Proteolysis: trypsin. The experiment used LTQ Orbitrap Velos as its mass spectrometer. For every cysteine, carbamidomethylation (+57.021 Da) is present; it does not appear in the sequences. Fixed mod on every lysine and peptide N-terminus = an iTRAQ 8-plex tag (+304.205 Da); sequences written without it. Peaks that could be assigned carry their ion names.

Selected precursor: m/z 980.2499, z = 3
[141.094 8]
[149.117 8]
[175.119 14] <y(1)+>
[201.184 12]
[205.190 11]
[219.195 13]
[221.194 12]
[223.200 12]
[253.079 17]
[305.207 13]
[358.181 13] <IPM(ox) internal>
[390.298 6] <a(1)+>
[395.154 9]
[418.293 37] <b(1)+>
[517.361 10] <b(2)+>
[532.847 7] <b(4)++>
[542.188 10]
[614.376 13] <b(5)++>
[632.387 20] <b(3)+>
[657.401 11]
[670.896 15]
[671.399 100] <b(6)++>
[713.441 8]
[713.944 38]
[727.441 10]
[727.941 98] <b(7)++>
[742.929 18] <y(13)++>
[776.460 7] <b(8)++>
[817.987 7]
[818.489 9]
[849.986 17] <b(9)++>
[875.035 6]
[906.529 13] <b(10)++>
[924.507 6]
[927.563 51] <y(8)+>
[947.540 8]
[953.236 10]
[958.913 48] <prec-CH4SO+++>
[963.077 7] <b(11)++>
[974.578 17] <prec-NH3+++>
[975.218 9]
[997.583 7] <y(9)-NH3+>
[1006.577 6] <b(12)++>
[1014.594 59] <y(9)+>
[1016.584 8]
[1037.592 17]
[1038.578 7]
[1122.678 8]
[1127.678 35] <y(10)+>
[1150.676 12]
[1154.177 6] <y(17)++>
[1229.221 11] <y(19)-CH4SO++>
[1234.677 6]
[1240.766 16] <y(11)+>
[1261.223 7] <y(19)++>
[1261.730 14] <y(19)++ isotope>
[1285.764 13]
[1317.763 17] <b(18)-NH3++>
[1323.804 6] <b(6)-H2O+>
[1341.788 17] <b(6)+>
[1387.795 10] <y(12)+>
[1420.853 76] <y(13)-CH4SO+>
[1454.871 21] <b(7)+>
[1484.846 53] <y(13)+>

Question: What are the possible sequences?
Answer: IVDKYNIPM(ox)ILSPTQSIILR, near certain

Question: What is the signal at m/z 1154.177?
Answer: m/z 1154.177 represents y(17)++, namely the last 17 residues (KYNIPMILSPTQSIILR), charge 2+.

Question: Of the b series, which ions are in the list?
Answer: b1, b2, b3, b4, b5, b6, b7, b8, b9, b10, b11 and b12.

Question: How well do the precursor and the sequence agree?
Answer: The theoretical value, m/z 980.2468, yields a relative error of +3.1 ppm.